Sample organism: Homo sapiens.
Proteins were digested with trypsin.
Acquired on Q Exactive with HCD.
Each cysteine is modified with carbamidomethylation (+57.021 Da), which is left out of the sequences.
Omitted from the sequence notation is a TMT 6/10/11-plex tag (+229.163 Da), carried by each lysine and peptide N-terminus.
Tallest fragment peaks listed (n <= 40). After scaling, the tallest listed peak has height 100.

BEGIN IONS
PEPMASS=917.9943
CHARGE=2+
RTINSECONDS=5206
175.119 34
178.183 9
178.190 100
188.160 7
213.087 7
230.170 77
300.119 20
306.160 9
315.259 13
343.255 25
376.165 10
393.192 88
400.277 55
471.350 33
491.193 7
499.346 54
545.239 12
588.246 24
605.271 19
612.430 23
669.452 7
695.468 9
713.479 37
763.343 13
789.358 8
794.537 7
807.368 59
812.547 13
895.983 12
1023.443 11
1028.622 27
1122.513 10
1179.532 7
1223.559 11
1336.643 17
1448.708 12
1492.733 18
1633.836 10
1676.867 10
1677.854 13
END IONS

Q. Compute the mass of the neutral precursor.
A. M = (m/z − 1.00728) × 2 = 1833.974 Da.

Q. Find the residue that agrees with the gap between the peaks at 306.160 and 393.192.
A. The residue mass of serine (S) is 87.032, which matches the gap of 87.032.

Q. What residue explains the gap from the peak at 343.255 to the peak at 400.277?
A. The match is glycine (G): gap 57.022, residue mass 57.021.

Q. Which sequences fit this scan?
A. {"LGVLTVTDTTPDSMR": 0.99}

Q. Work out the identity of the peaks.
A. 175.119 -> y1, 213.087 -> int(PD), 230.170 -> intact tag, 300.119 -> int(PDS), 306.160 -> y2, 315.259 -> a1, 343.255 -> b1, 376.165 -> y3-NH3, 393.192 -> y3, 400.277 -> b2, 471.350 -> a3, 491.193 -> y4-NH3, 499.346 -> b3, 588.246 -> y5-NH3, 605.271 -> y5, 612.430 -> b4, 695.468 -> b5-H2O, 713.479 -> b5, 789.358 -> y7-H2O, 794.537 -> b6-H2O, 807.368 -> y7, 812.547 -> b6, 1023.443 -> y9, 1028.622 -> b8, 1122.513 -> y10, 1223.559 -> y11, 1336.643 -> y12, 1492.733 -> y14

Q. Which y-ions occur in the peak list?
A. y1, y2, y3, y5, y7, y9, y10, y11, y12 and y14.

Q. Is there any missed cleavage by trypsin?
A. No missed cleavages.

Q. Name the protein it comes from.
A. Putative tenascin-XA (TNXA, Q16473), residues 47 to 61; number of other genes with the same peptide: 1.